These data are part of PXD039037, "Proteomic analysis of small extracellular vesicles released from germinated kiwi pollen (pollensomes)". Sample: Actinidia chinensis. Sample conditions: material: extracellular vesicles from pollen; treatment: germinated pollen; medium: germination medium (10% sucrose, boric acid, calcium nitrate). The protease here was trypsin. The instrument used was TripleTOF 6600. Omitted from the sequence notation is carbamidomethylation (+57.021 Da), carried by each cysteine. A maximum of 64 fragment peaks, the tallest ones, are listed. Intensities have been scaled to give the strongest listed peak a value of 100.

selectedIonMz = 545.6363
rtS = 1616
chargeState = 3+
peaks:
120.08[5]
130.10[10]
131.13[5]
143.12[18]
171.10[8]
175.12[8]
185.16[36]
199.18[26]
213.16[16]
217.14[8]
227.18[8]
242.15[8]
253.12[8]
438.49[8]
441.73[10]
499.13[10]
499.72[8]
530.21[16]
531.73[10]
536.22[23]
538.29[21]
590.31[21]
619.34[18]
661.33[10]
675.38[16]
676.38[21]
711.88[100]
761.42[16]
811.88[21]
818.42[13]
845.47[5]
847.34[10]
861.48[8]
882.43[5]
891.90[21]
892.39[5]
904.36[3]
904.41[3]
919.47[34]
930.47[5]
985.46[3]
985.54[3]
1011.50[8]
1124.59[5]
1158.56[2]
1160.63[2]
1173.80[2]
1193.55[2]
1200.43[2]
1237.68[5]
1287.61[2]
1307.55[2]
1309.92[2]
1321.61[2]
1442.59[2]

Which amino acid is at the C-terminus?
The residue is arginine (R).

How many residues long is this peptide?
The peptide has 15 residues.

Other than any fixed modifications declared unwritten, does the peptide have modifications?
None.

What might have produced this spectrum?
LVGQLLEHAQAQTAR
Estimated confidence: 99%

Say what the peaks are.
a2 at 185.16, b2 at 213.16, y8(2+) at 441.73, y11(2+) at 619.34, y13(2+) at 711.88, y14(2+) at 761.42, y9 at 1011.50, y10 at 1124.59, b11 at 1160.63, y11 at 1237.68

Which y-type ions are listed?
y8, y9, y10, y11, y13 and y14.

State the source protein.
Eukaryotic translation initiation factor 3 subunit E like (CEY00_Acc03934, A0A2R6RU58), residues 118 to 132.

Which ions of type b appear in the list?
b2 and b11.